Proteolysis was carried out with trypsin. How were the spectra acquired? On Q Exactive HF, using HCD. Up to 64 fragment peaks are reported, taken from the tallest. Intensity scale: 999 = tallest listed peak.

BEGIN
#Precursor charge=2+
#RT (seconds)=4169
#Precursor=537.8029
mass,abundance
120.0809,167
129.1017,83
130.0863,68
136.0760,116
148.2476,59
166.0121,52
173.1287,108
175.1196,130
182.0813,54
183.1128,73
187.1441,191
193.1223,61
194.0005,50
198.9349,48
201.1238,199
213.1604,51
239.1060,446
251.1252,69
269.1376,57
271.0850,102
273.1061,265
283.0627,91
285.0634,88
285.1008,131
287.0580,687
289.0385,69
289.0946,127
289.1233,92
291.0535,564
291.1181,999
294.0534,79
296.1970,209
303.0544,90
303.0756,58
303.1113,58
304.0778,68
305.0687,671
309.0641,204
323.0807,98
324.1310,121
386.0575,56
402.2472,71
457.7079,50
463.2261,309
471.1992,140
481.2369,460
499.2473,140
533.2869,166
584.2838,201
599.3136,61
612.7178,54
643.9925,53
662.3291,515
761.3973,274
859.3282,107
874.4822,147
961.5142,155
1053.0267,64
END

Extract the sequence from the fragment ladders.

Converting the precursor at m/z 537.8029 (2+) to neutral mass gives 1073.591 Da.

Take water plus a proton (19.018) as the start and read the y series from the C-terminus:
y1 175.1196: +156.1018 = R
y ion 402.2472: +227.1276 = a gap, perhaps A + R, or L/I + N, or Q + V
y ion 533.2869: +131.0397 = M
y ion 662.3291: +129.0422 = E
y ion 761.3973: +99.0682 = V
y ion 874.4822: +113.0849 = L/I
y ion 961.5142: +87.0320 = S
Taking the last y ion from MH+ leaves 113.08 = L/I

What the steps support is LSLVEM<227.1276>R; they leave the rest open. Leu and Ile weigh the same, so both are written L.

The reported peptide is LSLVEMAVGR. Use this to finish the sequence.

AVG accounts for the 227.1276 gap (calc. 227.127).
Its calculated mass is 1073.590 Da, and the precursor gives 1073.591.

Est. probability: 0.99
Identified fragments: 175.12 [y1+], 402.25 [y4+], 533.29 [y5+], 662.33 [y6+], 761.40 [y7+], 874.48 [y8+], 961.51 [y9+], 201.12 [b2+], 183.11 [b2-H2O+], 296.20 [b3-H2O+], 173.13 [a2+]